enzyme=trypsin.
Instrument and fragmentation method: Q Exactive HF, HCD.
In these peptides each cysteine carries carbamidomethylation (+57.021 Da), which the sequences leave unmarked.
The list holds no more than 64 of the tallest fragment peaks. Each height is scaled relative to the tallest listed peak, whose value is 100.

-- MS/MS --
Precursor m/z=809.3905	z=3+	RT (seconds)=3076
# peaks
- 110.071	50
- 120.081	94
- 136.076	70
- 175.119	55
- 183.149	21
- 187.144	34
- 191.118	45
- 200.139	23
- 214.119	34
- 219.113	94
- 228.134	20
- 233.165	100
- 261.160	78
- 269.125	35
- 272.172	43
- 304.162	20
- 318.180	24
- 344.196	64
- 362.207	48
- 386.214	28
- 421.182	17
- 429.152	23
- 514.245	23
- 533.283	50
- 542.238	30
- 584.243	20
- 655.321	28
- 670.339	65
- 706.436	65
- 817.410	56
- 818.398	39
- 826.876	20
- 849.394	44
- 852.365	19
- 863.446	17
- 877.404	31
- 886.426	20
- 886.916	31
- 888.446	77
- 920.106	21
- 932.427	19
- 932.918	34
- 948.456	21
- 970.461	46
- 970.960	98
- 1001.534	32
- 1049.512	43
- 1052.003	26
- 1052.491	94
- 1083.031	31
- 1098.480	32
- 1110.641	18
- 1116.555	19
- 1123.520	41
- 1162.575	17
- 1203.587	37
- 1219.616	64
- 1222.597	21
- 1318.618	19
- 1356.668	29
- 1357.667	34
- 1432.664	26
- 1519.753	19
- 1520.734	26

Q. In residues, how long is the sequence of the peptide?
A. 21 residues.

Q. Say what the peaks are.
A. 110.071 immonium H, 120.081 immonium F, 136.076 immonium Y, 175.119 y1+, 191.118 a2+, 219.113 b2+, 272.172 y2+, 318.180 b3+, 386.214 y3+, 533.283 y4+, 670.339 y5+, 817.410 y6+, 826.876 y14++, 877.404 y15++, 888.446 y7+, 932.427 y16-H2O++, 932.918 y16-NH3++, 1001.534 y8+, 1116.555 y9+, 1203.587 y10+, 1318.618 y11+, 1432.664 y12+

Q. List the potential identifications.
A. FAVNLQTGYNDSDIAFHFNPR [almost certain]

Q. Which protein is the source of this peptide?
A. Galectin-9 (LGALS9, Q3MHZ8), residues 45 to 65.